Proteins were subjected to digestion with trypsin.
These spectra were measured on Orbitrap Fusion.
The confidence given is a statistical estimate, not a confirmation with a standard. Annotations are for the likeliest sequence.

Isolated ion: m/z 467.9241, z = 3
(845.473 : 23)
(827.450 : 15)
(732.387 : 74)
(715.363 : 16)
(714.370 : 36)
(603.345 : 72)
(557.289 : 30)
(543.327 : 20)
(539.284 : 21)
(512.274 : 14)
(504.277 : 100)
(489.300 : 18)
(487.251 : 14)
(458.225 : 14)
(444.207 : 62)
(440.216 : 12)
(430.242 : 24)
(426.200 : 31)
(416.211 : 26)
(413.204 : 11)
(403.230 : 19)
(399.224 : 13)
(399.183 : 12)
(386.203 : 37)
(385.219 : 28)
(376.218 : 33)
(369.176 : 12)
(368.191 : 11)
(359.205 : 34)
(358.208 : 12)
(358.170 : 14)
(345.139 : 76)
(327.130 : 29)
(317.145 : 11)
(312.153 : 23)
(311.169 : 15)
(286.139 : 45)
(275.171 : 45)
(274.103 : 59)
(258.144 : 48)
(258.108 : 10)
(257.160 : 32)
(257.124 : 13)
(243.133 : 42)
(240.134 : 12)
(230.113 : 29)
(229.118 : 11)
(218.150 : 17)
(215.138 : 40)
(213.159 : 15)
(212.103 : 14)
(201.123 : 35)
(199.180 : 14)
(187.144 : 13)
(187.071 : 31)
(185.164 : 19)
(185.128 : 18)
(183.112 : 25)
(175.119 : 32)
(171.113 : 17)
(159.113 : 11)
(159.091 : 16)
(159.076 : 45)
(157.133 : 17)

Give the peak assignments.
| m/z | ion |
|---|---|
| 159.076 | b2 |
| 171.113 | int AV |
| 183.112 | int VT-18 |
| 185.164 | int VL-28 |
| 187.071 | int AD |
| 201.123 | int VT |
| 212.103 | int TQ-18 |
| 213.159 | int VL |
| 215.138 | int LE-28 |
| 229.118 | int EV |
| 230.113 | int TQ |
| 243.133 | int LE |
| 257.124 | int QQ |
| 257.160 | y2-18 |
| 258.108 | int ADA |
| 258.144 | y2-17 |
| 274.103 | b3 |
| 275.171 | y2 |
| 286.139 | int DAV |
| 317.145 | a4 |
| 327.130 | b4-18 |
| 345.139 | b4 |
| 358.170 | int TQQ |
| 385.219 | y3-18 |
| 386.203 | y3-17 |
| 399.224 | int DAVL |
| 403.230 | y3 |
| 416.211 | a5 |
| 426.200 | b5-18 |
| 444.207 | b5 |
| 458.225 | int EVTQ |
| 487.251 | y4-17 |
| 504.277 | y4 |
| 539.284 | b6-18 |
| 557.289 | b6 |
| 603.345 | y5 |
| 714.370 | y6-18 |
| 715.363 | y6-17 |
| 732.387 | y6 |
| 845.473 | y7 |

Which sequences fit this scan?
SADAVLLEVTQQK
Confidence: near certain

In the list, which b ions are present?
b2, b3, b4, b5 and b6.